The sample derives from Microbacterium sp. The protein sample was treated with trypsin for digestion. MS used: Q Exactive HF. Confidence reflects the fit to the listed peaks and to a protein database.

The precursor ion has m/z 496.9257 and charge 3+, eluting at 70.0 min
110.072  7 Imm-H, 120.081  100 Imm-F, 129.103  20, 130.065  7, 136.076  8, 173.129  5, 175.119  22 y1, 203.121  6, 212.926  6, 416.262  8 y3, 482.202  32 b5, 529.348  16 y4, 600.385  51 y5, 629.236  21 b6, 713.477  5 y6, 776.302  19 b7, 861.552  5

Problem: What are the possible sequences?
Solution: HGTDAM[+15.9949]FLALLQR (confidence 99%)